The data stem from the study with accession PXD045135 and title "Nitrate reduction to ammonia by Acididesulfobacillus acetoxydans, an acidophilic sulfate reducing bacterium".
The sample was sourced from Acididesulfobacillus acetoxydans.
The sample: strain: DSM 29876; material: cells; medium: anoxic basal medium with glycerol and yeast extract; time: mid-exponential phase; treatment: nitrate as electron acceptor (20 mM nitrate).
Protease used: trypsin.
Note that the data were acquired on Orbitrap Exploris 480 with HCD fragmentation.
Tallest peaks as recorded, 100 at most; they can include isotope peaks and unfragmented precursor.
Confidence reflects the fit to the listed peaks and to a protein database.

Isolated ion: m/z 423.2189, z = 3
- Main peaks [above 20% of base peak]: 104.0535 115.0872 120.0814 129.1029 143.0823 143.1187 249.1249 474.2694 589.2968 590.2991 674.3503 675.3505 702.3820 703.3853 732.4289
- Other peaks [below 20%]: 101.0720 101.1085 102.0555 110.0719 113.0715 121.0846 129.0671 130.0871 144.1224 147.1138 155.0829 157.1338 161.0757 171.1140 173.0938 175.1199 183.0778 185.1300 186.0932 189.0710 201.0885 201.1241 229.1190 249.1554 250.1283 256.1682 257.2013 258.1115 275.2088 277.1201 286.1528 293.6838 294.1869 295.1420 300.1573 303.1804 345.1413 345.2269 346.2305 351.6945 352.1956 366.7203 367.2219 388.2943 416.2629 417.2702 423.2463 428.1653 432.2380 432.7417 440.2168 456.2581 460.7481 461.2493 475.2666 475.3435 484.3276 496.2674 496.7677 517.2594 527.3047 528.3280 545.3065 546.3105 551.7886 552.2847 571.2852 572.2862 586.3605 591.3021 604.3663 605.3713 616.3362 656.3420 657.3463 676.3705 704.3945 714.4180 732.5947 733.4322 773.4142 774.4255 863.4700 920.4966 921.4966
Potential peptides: {"FEAGMGAESIKK": 0.99}
Mods: none
Bond coverage: 8 of 11
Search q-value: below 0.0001
From protein: DNA-directed RNA polymerase subunit beta' (rpoC, A0A8S0WLQ8)
Organism: Acididesulfobacillus acetoxydans
Residues whose order the peaks leave open: F1-E2, G6-A7, E8-S9
What each peak is:
120.0814 imm F
732.4289 y7
249.1249 a2
104.0535 imm M
129.1029 y1-H2O
733.4322 y7 M+1
277.1201 b2
102.0555 imm E
604.3663 y5
460.7481 y9 2+
496.2674 y10 2+
147.1138 y1
275.2088 y2
432.2380 y8 2+
920.4966 y9
121.0846 imm F M+1
461.2493 y9 2+ M+1
863.4700 y8
250.1283 a2 M+1
551.7886 y11-H2O 2+
130.0871 y1-NH3
714.4180 y7-H2O
496.7677 y10 2+ M+1
921.4966 y9 M+1
258.1115 int(EAG)
366.7203 y7 2+
432.7417 y8 2+ M+1
367.2219 y7 2+ M+1
388.2943 y3
586.3605 y5-H2O
605.3713 y5 M+1
345.1413 int(GAES)
293.6838 y5-H2O 2+
101.1085 imm K
Probably mixed in: AAIDEGLR, 2+, precursor 422.73. Ions: b2 143.0823, y1 175.1199, b3 256.1682, y3 345.2269, y4 474.2694, y5 589.2968, y6 702.3820, y7 773.4142